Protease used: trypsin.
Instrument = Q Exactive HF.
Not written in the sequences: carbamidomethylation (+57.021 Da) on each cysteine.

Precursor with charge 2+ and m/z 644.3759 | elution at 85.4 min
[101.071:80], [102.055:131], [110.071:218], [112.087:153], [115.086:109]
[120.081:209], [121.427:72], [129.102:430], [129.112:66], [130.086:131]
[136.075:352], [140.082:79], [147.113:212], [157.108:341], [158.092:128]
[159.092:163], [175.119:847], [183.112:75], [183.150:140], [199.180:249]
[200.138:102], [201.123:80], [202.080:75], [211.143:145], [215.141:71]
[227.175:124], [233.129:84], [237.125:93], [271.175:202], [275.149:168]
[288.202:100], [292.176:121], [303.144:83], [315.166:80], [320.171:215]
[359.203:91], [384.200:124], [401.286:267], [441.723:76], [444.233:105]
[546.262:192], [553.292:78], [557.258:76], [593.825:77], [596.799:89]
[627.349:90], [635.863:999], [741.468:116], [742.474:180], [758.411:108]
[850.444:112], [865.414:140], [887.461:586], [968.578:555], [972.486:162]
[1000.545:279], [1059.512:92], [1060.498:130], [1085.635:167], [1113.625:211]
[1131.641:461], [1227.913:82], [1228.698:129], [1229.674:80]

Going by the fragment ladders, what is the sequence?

The precursor at m/z 644.3759, charge 2+, has a neutral mass of 1286.737 Da.

y series, reading in from the C-terminus, initial value water plus a proton (19.018):
y1 175.119: +156.101 = R
y2 288.202: +113.083 = L/I
y3 401.286: +113.084 = L/I
y? 742.474: +341.188 = unidentified residues
y? 968.578: +226.104 = possibly E + P (order not shown)
y? 1131.641: +163.063 = Y
MH+ exceeds the last y ion by 156.10, corresponding to R

b series, N-terminal end first, starting from the mass of a proton (1.007):
b2 320.171: +319.164 = possibly R + Y (order not shown)
b4 546.262: +226.091 = possibly E + P (order not shown)
b6 758.411: +212.149 = possibly L/I + V (order not shown)
b7 887.461: +129.050 = E
b8 1000.545: +113.084 = L/I
b9 1113.625: +113.080 = L/I
Remaining mass between the last b ion and MH+ - H2O: 156.11 = R

That gives RY<226.091><212.149>ELLR; these steps do not settle the rest. Mass does not tell L from I, so L stands for either.

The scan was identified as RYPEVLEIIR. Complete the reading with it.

PE accounts for the 226.091 gap (calc. 226.095).
VL accounts for the 212.149 gap (calc. 212.152).
Peptide mass: 1286.735 Da (calculated).

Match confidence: near certain
Annotation: 102.055 (E immonium); 112.087 (R-NH3 immonium); 129.112 (a1); 136.075 (Y immonium); 157.108 (y1-H2O); 158.092 (y1-NH3); 175.119 (y1); 199.180 (internal II-CO); 227.175 (internal II); 271.175 (y2-NH3); 288.202 (y2); 292.176 (a2); 303.144 (b2-NH3); 320.171 (b2); 401.286 (y3); 444.233 (b7++); 546.262 (b4); 635.863 (p-NH3++); 742.474 (y6); 758.411 (b6); 887.461 (b7); 968.578 (y8); 1000.545 (b8); 1085.635 (a9); 1113.625 (b9); 1131.641 (y9)